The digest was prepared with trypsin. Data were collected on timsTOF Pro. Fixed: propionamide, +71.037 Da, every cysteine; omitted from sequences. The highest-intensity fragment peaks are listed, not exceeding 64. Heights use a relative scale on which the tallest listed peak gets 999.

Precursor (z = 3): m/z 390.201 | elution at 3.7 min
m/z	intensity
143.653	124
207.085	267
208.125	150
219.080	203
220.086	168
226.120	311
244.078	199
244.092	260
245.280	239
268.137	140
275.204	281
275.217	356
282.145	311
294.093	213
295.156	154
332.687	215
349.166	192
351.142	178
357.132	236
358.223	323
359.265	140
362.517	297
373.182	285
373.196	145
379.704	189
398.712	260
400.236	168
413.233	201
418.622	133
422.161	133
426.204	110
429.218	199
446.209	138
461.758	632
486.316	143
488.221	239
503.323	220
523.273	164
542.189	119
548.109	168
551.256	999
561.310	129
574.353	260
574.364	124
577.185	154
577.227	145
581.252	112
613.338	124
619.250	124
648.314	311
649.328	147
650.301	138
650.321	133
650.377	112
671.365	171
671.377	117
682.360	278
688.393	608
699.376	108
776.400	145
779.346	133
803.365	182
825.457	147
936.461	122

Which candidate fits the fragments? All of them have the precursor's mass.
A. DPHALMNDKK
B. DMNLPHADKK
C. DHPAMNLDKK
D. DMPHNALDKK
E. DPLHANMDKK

Which one? D, DMPHNALDKK.

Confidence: very strong, 99%
What each peak is:
y8^2 461.758
y6 688.393
y2 275.204
y5 574.353
y4 503.323
a2 219.080
y7^2 413.233
y7 825.457
b5-18 577.227
b7 779.346
y6-17 671.377